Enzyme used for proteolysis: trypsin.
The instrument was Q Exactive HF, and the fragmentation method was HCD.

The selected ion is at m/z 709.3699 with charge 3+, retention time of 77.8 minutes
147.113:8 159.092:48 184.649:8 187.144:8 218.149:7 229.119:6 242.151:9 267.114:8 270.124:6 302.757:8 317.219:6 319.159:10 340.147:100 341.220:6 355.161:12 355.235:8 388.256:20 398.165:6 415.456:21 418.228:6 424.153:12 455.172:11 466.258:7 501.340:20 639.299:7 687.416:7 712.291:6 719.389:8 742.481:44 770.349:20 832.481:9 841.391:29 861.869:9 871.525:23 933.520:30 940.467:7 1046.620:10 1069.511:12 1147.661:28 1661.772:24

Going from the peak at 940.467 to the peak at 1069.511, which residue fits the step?
The difference is 129.044, which corresponds to glutamate (E), residue mass 129.043.

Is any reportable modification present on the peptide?
No, none to report.

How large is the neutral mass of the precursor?
2125.088 Da, found by subtracting 1.00728 from the m/z and multiplying the difference by 3.

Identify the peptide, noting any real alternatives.
MPNGELQAVEWEGALIAVAK (very high)

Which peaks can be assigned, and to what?
- y1, 147.113
- y2, 218.149
- y3, 317.219
- y4, 388.256
- y5, 501.340
- y8, 742.481
- y9, 871.525
- b7, 770.349
- b8, 841.391
- b9, 940.467
- b10, 1069.511
- int(GAL), 242.151
- int(GALI), 355.235
- int(PNGE), 398.165
- Imm-W, 159.092

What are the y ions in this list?
y1, y2, y3, y4, y5, y8 and y9.